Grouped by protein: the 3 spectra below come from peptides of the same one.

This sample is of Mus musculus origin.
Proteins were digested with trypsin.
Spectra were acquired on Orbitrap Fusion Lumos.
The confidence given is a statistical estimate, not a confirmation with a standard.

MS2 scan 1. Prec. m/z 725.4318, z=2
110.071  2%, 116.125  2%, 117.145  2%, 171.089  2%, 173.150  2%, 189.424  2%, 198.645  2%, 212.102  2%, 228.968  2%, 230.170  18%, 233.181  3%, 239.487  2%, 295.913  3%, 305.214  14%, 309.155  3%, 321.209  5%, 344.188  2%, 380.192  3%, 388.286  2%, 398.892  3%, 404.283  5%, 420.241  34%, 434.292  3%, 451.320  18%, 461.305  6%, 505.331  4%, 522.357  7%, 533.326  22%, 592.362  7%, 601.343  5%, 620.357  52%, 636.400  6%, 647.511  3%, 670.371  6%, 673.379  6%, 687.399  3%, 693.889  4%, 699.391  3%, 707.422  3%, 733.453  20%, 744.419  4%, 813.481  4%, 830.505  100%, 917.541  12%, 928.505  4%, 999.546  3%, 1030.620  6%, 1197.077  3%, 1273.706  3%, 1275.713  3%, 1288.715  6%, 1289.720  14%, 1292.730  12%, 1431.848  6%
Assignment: (tmtpro)-DLSPPNAK(tmtpro)
Match confidence: secure, 99%
Close rivals: none close
Fragment assignments: 830.505 = y5; 620.357 = b3; 420.241 = b1; 533.326 = b2; 733.453 = y4; 451.320 = y1; 305.214 = tag ion; 917.541 = y6; 522.357 = y2; 592.362 = a3; 1030.620 = y7; 636.400 = y3; 928.505 = b6; 813.481 = y5-NH3; 505.331 = a2; 380.192 = internal PPNA; 309.155 = internal PPN; 999.546 = b7; 434.292 = y1-NH3; 212.102 = internal PN

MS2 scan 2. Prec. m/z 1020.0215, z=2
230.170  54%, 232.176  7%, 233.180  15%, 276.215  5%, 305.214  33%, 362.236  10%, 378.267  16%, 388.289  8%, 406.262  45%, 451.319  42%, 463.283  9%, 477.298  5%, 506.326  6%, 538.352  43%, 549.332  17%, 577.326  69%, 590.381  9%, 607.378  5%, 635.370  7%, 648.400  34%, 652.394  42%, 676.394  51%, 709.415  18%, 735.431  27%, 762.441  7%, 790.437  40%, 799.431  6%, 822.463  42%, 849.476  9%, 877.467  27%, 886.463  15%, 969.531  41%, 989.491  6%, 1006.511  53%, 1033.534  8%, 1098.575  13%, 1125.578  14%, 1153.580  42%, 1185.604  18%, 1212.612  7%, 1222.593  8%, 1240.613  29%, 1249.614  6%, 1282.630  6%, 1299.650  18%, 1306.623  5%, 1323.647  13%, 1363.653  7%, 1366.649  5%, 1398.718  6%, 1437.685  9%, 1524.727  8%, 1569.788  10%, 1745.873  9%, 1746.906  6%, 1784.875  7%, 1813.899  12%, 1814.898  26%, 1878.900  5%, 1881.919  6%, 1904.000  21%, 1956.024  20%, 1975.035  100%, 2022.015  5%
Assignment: (tmtpro)-TGNVNSEFSM(ox)NSK(tmtpro)
Match confidence: secure, 99%
Close rivals: none close
Fragment assignments: 577.326 = b3; 1006.511 = b7; 676.394 = b4; 406.262 = b1; 538.352 = y2; 451.319 = y1; 652.394 = y3; 1153.580 = b8; 822.463 = y5-CH4SO; 969.531 = y6-CH4SO; 790.437 = b5; 648.400 = a4; 305.214 = tag ion; 1240.613 = b9; 877.467 = b6; 735.431 = y4-CH4SO; 1299.650 = y9-CH4SO; 1185.604 = y8-CH4SO; 549.332 = a3; 378.267 = a1; 886.463 = y5; 1125.578 = a8; 1323.647 = b10-CH4SO; 1098.575 = y7-CH4SO; 1569.788 = y12-CH4SO; 1437.685 = b11-CH4SO; 463.283 = b2; 849.476 = a6; 1033.534 = y6; 1524.727 = b12-CH4SO; 1222.593 = b9-H2O; 1212.612 = a9; 762.441 = a5; 635.370 = y3-NH3; 1363.653 = y9; 1249.614 = y8; 989.491 = b7-NH3; 799.431 = y4; 1398.718 = y10-CH4SO

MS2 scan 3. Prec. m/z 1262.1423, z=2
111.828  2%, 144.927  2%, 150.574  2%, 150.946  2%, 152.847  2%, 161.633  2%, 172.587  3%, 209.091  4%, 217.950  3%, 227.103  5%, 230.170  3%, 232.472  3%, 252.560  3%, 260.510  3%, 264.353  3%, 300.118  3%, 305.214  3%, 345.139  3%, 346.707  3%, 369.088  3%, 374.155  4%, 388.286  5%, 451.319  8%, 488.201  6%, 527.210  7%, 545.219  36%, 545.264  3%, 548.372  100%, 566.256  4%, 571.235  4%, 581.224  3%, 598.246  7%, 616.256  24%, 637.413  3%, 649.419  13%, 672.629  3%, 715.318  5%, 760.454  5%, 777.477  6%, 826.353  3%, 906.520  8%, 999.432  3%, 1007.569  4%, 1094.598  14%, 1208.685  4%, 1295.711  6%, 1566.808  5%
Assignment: (ac)-TTENGAVELGSQSLSTEQTPK(tmtpro)
Match confidence: secure, 99%
Close rivals: none close
Fragment assignments: 548.372 = y2; 545.219 = b5; 616.256 = b6; 1094.598 = y7; 649.419 = y3; 906.520 = y5; 451.319 = y1; 527.210 = b5-H2O; 598.246 = b6-H2O; 777.477 = y4; 488.201 = b4; 760.454 = y4-NH3; 227.103 = b2-H2O; 715.318 = b7; 1007.569 = y6; 374.155 = b3; 826.353 = b8-H2O; 345.139 = internal TEN; 305.214 = tag ion

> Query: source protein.
Myosin light chain kinase 2, skeletal/cardiac muscle (Mylk2, Q8VCR8).

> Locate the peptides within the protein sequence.
TTENGAVELGSQSLSTEQTPK (2-22), DLSPPNAK (44-51), TGNVNSEFSMNSK (293-305).

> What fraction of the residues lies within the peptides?
The coverage comes to 42 of 613 residues, or 7%.